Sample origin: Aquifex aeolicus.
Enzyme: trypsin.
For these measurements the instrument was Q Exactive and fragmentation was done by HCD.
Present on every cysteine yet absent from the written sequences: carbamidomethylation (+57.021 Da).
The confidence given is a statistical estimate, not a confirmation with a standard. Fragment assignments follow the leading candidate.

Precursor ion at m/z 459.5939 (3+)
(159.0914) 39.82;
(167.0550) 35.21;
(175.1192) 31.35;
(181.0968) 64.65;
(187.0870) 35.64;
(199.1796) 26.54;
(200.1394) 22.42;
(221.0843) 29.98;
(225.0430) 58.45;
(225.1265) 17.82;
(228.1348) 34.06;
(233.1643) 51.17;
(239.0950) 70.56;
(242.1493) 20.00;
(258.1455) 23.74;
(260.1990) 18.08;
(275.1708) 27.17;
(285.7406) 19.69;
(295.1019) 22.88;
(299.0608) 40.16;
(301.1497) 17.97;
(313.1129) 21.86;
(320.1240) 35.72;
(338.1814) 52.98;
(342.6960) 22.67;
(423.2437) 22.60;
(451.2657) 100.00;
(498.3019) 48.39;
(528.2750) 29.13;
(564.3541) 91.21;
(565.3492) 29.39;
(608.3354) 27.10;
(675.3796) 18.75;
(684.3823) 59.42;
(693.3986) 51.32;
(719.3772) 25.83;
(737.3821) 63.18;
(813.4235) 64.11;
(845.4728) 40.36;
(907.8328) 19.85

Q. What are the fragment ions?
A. 175.1192: y1 +R | 338.1814: y2 +Y | 451.2657: y3 +I | 564.3541: y4 +I | 693.3986: y5 +E | 498.3019: b4 | 684.3823: b5 +W | 342.6960: b5(2+) | 813.4235: b6 +E | 675.3796: y5-18 | 159.0914: Imm-W

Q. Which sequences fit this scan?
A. ERVIWEIIYR - 99%

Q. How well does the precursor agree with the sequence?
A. Compared with the calculated m/z (459.5943), the error amounts to -1.0 ppm.

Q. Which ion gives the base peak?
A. The annotation at m/z 451.2657 is y3, which stands for the last 3 residues (IYR), charge 1+.

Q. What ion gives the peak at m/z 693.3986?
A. m/z 693.3986 is labelled y5, which refers to the last 5 residues (EIIYR), charge 1+.